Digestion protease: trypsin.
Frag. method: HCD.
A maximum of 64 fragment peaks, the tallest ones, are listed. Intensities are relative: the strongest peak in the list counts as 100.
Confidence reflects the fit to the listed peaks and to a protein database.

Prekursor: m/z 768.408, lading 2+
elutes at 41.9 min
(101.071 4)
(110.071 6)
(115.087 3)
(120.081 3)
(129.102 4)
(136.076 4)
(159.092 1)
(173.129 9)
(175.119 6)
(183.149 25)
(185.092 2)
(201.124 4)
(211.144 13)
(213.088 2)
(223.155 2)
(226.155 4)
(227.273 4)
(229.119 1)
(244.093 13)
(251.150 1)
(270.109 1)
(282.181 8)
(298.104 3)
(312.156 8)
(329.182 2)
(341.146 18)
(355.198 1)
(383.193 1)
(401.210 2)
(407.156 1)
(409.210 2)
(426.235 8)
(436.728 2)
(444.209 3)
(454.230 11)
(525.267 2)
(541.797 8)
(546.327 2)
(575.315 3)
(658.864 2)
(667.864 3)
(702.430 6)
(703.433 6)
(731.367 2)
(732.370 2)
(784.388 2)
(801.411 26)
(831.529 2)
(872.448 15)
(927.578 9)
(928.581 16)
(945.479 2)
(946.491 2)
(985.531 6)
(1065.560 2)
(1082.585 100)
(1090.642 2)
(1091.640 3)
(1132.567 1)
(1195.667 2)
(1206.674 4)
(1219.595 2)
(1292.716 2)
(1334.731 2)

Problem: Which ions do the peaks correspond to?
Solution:
175.119 y1
575.315 y5
801.411 y7
401.210 y7++
872.448 y8
436.728 y8++
985.531 y9
1082.585 y10
541.797 y10++
1195.667 y11
1292.716 y12
244.093 b3
341.146 b4
454.230 b5
784.388 y7-NH3
1065.560 y10-NH3
101.071 a2
426.235 a5
173.129 internal TV-CO
183.149 internal PI-CO
185.092 internal DP-CO
201.124 internal TV
211.144 internal PI
213.088 internal DP
270.109 internal GDP
282.181 internal PLA
383.193 internal GDPI

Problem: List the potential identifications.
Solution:
1) AGDPIPLAPETVAER (confident, 99%)

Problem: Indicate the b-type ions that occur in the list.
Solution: b3, b4 and b5.

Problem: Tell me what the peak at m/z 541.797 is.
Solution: Peak at m/z 541.797, assigned y10++: the last 10 residues (PLAPETVAER), charge 2+.

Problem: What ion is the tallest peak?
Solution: The signal at m/z 1082.585 is annotated y10: the last 10 residues (PLAPETVAER), charge 1+.

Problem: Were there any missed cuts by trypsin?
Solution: It has none.